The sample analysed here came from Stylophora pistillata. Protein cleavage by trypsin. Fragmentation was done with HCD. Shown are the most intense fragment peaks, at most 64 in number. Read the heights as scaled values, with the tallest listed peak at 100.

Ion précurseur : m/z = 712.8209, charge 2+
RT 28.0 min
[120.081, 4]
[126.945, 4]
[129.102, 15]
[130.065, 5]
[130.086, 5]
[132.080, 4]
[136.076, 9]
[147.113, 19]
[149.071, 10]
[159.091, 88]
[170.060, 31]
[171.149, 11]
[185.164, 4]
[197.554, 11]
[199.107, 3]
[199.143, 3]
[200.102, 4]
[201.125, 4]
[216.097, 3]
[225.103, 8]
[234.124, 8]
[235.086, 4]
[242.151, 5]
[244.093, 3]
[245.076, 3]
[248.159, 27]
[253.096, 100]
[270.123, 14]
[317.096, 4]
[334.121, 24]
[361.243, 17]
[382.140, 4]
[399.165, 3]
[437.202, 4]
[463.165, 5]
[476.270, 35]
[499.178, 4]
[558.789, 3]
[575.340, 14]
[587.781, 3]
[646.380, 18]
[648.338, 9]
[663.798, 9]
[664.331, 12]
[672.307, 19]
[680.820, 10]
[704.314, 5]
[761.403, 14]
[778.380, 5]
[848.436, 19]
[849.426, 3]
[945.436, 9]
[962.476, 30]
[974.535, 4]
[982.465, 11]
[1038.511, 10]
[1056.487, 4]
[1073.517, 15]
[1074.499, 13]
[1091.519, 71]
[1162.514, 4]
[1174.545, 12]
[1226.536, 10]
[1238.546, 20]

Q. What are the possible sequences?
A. WM(+15.99)ENSDAVDLTK
Certainty: confident, 99%

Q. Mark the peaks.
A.
129.10  y1-H2O
130.09  y1-NH3
147.11  y1
159.09  imm(W)
216.10  internal-EN-CO
244.09  internal-EN
248.16  y2
270.12  b2-CH4SO
334.12  b2
361.24  y3
399.17  b3-CH4SO
463.17  b3
476.27  y4
575.34  y5
646.38  y6
680.82  precursor-CH4SO++
704.31  precursor-NH3++
761.40  y7
848.44  y8
962.48  y9
1073.52  y10-H2O
1074.50  y10-NH3
1091.52  y10
1238.55  y11

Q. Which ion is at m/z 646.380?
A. The peak at m/z 646.380 is assigned to y6, which represents the last 6 residues (AVDLTK), charge 1+.